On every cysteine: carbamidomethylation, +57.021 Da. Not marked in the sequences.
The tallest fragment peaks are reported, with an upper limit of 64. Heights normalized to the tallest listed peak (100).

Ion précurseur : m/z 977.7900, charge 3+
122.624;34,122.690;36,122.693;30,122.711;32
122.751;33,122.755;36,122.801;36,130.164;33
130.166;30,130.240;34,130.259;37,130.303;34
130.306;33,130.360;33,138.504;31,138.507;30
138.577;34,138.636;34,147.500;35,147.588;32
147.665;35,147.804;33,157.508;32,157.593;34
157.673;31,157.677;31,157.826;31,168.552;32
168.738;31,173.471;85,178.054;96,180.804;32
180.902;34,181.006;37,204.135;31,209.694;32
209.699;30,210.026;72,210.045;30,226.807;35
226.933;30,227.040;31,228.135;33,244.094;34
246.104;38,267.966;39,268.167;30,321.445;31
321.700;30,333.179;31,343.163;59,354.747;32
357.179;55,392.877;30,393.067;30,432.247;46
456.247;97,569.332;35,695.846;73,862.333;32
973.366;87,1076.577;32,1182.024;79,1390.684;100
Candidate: INEVLPGANCGACGQPGCGGFAQAIVEGK
Confidence: fairly confident, 90%
Next best: n/a
Mods: only the fixed ones
Elemental formula: C122H195N37O41S3
Theoretical neutral mass: 2930.3473 Da
Precursor error: +0.3 ppm
Bond coverage: 9 of 28
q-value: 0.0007
From protein: Ion-translocating oxidoreductase complex subunit B (rnfB, Q1PZD0)
Precursor neutral mass: 2930.348 Da
Residues the ladder does not order: I1-N2, P6-Q15, P16-C18, G19-I25, G28-K29
Assigned peaks: 204.135 -> y2, 333.179 -> y3, 432.247 -> y4, 1076.577 -> y11, 1390.684 -> y14, 695.846 -> y14^2+, 1182.024 -> y24^2+, 228.135 -> b2, 357.179 -> b3, 456.247 -> b4, 569.332 -> b5, 268.167 -> int(LPG), 343.163 -> int(NEV)

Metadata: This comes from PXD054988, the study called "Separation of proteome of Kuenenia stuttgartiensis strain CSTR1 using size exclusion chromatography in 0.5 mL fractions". Sample origin: Candidatus Kuenenia stuttgartensis. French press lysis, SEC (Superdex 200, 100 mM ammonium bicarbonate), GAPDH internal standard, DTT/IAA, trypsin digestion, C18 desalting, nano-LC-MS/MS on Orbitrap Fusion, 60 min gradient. Conditions of this sample: run type: fraction series; strain: CSTR1; material: cell extract; extract: size exclusion fraction F4 (0.5 mL); fraction: F4. Proteolytic enzyme: trypsin. Instrument and fragmentation method: Orbitrap Fusion, HCD.